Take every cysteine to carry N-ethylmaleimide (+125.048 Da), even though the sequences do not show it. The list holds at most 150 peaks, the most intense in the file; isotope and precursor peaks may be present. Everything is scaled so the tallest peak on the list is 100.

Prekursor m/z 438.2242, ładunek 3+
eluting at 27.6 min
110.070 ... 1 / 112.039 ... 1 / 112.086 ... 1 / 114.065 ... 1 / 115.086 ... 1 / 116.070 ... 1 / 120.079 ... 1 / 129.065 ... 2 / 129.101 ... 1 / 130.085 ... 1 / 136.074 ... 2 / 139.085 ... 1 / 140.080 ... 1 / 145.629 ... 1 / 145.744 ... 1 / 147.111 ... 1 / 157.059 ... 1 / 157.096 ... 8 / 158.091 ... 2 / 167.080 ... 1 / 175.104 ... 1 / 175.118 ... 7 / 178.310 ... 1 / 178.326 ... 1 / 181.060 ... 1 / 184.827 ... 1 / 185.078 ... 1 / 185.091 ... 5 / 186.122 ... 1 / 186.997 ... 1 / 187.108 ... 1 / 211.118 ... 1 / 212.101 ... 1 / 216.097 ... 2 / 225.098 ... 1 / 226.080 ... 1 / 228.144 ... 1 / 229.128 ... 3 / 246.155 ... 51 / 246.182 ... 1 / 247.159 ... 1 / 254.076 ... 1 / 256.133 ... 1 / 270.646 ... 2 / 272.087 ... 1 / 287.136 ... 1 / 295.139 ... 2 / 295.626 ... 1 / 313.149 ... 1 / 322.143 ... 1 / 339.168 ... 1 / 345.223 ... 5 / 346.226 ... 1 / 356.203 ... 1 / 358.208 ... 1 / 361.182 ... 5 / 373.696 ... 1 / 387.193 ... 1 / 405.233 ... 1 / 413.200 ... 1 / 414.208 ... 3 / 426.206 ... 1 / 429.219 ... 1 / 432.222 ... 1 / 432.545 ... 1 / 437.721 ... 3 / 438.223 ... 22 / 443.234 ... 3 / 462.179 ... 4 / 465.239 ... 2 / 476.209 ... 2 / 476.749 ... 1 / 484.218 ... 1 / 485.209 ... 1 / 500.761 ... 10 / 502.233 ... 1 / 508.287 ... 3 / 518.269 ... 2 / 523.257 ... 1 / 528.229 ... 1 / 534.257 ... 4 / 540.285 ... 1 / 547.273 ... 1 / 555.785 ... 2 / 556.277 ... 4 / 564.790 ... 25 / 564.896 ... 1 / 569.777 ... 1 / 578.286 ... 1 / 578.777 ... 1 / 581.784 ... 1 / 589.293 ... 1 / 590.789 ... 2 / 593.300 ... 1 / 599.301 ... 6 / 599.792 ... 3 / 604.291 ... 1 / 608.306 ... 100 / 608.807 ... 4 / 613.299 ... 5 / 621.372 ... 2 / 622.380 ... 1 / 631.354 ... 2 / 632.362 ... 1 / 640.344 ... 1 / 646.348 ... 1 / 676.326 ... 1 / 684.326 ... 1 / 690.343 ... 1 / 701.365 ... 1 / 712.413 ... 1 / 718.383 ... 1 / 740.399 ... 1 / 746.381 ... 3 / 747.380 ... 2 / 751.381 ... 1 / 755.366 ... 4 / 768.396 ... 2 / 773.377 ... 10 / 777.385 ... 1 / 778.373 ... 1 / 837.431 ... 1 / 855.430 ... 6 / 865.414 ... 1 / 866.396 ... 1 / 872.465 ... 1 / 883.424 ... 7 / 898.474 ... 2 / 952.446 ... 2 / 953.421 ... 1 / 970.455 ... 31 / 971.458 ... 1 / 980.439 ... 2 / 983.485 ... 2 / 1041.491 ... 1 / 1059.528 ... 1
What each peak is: y1 175.118 | y2 246.155 | y3 361.182 | y4 476.209 | y5 589.293 | y6 676.326 | y7 773.377 | y7²⁺ 387.193 | y8²⁺ 465.239 | y9²⁺ 500.761 | y10²⁺ 564.790 | y11²⁺ 608.306 | b2 185.091 | b3 313.149 | b5 540.285 | b5²⁺ 270.646 | b9²⁺ 476.749 | b10²⁺ 534.257 | b11²⁺ 569.777 | y1-NH3 158.091 | y2-H2O 228.144 | y2-NH3 229.128 | y7-H2O 755.366 | y9-NH3 983.485 | y10-H2O²⁺ 555.785 | y10-NH3²⁺ 556.277 | y11-H2O²⁺ 599.301 | y11-NH3²⁺ 599.792 | b2-H2O 167.080 | b3-H2O 295.139 | b5-NH3 523.257 | a2 157.096 | precursor-H2O³⁺ 432.222 | precursor-NH3³⁺ 432.545 | precursor³⁺ 438.223 | internal SQ 216.097 | internal SQA 287.136 | internal QAR 356.203 | internal PSLD 413.200 | internal SQAR 443.234 | internal PSLDD 528.229 | Imm-R-NH3 112.086 | y2 M+1 247.159 | y11²⁺ M+1 608.807
Match: PSQARPSLDDAR
Probability: 0.99
Other contenders: -
Modifications: none
Precursor error: -1.8 ppm
Backbone bonds with an ion: 11 of 11
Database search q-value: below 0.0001
Taxon: Rhodotorula toruloides
Neutral mass: 1311.651 Da
Termini: one end was not made by the enzyme
Order taken from the database: none

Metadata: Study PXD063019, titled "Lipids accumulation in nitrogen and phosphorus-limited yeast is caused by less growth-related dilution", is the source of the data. Species in the dataset: Yarrowia lipolytica and Rhodotorula toruloides. Digestion: trypsin. Tandem mass spectra were obtained by HCD.